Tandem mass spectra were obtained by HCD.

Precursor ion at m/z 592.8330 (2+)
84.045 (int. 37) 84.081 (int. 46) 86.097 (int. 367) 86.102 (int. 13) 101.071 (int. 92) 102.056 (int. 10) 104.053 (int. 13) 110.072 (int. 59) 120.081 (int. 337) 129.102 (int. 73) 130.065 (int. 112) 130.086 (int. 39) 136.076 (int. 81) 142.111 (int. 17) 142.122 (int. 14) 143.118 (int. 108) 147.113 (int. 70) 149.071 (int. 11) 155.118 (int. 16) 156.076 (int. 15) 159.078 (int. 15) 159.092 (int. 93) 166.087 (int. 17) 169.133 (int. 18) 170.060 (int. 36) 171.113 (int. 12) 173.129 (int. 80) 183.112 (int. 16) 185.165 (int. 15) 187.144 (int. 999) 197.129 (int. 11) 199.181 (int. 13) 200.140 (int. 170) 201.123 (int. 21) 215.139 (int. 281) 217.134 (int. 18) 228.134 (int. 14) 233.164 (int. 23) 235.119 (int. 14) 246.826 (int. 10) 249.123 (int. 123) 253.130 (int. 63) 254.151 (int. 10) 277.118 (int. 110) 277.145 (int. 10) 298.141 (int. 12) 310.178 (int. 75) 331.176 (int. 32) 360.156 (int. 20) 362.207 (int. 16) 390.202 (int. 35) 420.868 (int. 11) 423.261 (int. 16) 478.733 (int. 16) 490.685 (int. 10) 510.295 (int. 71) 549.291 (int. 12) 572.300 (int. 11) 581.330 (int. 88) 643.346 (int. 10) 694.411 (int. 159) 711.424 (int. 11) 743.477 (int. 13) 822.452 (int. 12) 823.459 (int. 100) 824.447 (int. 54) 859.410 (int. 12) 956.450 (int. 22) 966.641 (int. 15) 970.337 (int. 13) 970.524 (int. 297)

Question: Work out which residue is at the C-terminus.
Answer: Lysine [K].

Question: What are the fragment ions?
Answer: 147.113 is y1, 310.178 is y2, 423.261 is y3, 510.295 is y4, 581.330 is y5, 694.411 is y6, 823.459 is y7, 970.524 is y8, 215.139 is b2, 362.207 is b3, 129.102 is y1-H2O, 130.086 is y1-NH3, 197.129 is b2-H2O, 187.144 is a2, 159.078 is internal-AS, 173.129 is internal-SL-CO, 183.112 is internal-SL-H2O, 201.123 is internal-SL, 249.123 is internal-FE-CO, 277.118 is internal-FE, 390.202 is internal-LFE, 84.045 is immonium E-H2O, 84.081 is immonium K-NH3, 86.097 is immonium L/I, 102.056 is immonium E, 120.081 is immonium F, 136.076 is immonium Y

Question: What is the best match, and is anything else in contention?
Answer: TLFELASLYK
Confidence: 0.99
Alternatives: -